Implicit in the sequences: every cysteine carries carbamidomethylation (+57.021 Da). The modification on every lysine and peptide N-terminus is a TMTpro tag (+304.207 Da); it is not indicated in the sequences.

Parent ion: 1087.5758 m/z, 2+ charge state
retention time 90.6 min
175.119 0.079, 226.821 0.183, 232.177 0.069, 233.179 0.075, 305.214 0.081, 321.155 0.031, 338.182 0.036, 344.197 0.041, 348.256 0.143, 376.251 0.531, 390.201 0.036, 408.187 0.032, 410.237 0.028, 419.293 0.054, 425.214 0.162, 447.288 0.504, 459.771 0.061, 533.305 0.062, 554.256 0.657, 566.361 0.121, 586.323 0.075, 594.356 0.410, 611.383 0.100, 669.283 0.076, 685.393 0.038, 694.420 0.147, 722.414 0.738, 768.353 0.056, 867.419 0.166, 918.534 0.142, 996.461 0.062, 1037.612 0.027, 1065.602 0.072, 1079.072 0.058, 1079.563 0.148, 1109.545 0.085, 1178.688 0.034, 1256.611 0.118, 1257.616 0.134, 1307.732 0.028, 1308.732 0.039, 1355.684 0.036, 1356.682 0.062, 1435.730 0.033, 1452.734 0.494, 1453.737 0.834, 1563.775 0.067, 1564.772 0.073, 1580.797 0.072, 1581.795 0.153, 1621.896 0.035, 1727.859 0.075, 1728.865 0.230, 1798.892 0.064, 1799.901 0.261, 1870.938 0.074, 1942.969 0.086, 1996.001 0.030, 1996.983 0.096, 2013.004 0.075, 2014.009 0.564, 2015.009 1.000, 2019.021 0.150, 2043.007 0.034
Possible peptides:
* AAFQPVFLEVVDESYR (confidence 99%)
Modifications: only the fixed ones | Chemical formula: C95[13C]7H153N21[15N]2O29 | Calculated monoisotopic mass: 2173.1380 Da | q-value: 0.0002 | Stretches of unproven order: none
Matched peaks: {"y12+ iso1": 1453.737, "b4+": 722.414, "y4+": 554.256, "b1+": 376.251, "b2+": 447.288, "y12+": 1452.734, "b3+": 594.356, "y7+": 867.419, "y3+": 425.214, "a4+": 694.420, "a1+": 348.256, "b6+": 918.534, "y10+ iso1": 1257.616, "a3+": 566.361, "y10+": 1256.611, "y9+": 1109.545, "intact tag": 305.214, "y1+": 175.119, "y5+": 669.283, "y14+": 1727.859, "internal PVFLE": 586.323, "y13-NH3+ iso1": 1564.772, "b7+": 1065.602, "y13+": 1580.797, "y13-NH3+": 1563.775, "y15+": 1798.892, "y8+": 996.461, "y6+": 768.353, "a2+": 419.293, "internal PVF": 344.197, "b9+ iso1": 1308.732, "internal PVFLEV": 685.393, "internal FLE": 390.201, "y11+": 1355.684, "y2+": 338.182, "b8+": 1178.688, "y3-NH3+": 408.187, "y2-NH3+": 321.155, "b9+": 1307.732, "a7+": 1037.612}

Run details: Proteins were digested with trypsin. Acquisition instrument: Orbitrap Fusion Lumos.